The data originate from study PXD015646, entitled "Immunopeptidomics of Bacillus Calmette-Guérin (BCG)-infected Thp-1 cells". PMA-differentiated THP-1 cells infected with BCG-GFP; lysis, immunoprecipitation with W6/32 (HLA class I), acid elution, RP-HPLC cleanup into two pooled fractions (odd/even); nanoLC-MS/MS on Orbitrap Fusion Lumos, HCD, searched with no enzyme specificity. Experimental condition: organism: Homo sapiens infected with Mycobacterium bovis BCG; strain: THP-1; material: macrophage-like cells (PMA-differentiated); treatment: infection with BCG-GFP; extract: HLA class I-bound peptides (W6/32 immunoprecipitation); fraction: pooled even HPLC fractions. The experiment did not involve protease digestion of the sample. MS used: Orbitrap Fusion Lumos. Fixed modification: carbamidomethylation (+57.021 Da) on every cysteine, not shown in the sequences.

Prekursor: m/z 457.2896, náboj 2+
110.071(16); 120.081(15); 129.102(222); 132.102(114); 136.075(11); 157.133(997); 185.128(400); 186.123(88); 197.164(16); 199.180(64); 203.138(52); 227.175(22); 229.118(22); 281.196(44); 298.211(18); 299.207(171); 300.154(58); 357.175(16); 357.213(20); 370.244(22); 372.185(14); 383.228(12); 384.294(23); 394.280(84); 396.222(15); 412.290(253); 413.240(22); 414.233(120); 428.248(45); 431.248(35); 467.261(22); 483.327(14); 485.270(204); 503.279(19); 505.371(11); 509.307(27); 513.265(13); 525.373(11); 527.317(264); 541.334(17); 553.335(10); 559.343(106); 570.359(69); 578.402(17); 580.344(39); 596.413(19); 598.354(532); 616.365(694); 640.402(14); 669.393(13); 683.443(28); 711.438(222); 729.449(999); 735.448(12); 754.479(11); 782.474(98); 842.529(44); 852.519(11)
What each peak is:
y1 132.102
a2 157.133
b2 185.128
internal-GK 186.123
internal-LL-CO 199.180
y2 203.138
internal-LL 227.175
internal-LD 229.118
b3 298.211
internal-LGK 299.207
y3-H2O 300.154
internal-KLD 357.213
b8-NH3²⁺ 383.228
internal-LLGK 412.290
y4-H2O 413.240
internal-GKLD 414.233
internal-KLDA 428.248
y4 431.248
b5 483.327
y5-H2O 541.334
y5 559.343
b6-H2O 578.402
b6 596.413
y6-H2O 598.354
y6 616.365
a7 683.443
b7 711.438
y7 729.449
a8 754.479
b8 782.474
y8 842.529
Peptide call: ALLGKLDAI
Est. probability: 0.99
PTMs: none; Elemental formula: C42H76N10O12; Calculated monoisotopic mass: 912.5644 Da; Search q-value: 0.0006; Protein: Geranylgeranyl transferase type-2 subunit beta (RABGGTB, P53611); Position in protein: 154-162; Residues the ladder does not order: none